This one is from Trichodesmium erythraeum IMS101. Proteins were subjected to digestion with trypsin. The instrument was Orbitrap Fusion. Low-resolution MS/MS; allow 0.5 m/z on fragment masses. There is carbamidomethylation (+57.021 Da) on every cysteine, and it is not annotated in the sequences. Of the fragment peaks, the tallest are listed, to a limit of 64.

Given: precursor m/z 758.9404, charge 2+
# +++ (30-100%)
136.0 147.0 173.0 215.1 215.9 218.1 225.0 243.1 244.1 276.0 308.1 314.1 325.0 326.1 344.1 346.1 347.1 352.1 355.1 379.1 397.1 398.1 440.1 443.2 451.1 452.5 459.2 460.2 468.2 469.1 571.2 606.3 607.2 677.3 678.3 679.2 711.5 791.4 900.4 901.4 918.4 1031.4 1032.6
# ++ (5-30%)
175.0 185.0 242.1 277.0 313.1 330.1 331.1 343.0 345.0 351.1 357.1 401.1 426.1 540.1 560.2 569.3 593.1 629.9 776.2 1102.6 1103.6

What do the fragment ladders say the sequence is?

The neutral mass of the precursor (m/z 758.9404, 2+) is 1515.866 Da.

Reading the y ions from the C-terminus, with water plus a proton (19.018) as the start:
y1 147.0: +128.0 = K/Q
y2 218.1: +71.1 = A
y3 331.1: +113.0 = L/I
y4 459.2: +128.1 = K/Q
y5 606.3: +147.1 = F
y6 677.3: +71.0 = A
y8 918.4: +241.1 = possibly K/Q + L/I
y9 1031.4: +113.0 = L/I
y10 1102.6: +71.2 = A
Going from the last y ion to the whole peptide (MH+): 414.3 = an unresolved gap

Stepping through the b ions from the N-terminus, beginning from a proton (1.007):
b2 243.1: +242.1 = possibly E + L/I, or K/Q + N
b3 344.1: +101.0 = T

Given the precursor mass, the b ion at 344.1 and the y ion at 1102.6 break bonds that are 71.2 apart: A

The steps fix [242.1 Da]TAAL[241.1 Da]AF(K/Q)LA(K/Q), where a mass stands for residues that they leave open. L is written for L/I.

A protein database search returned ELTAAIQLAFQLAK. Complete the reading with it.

- EL: calculated 242.127, observed 242.1
- QL: calculated 241.143, observed 241.1
Calculated mass 1515.866 Da; observed 1515.866 Da.

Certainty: 99%
Fragment assignments: {"147.0": "y1", "215.1": "a2", "218.1": "y2", "225.0": "b2-H2O", "243.1": "b2", "313.1": "y3-H2O", "326.1": "b3-H2O", "331.1": "y3", "344.1": "b3", "459.2": "y4", "468.2": "b5-H2O", "606.3": "y5", "677.3": "y6", "918.4": "y8", "1031.4": "y9", "1032.6": "y9 isotope", "1102.6": "y10"}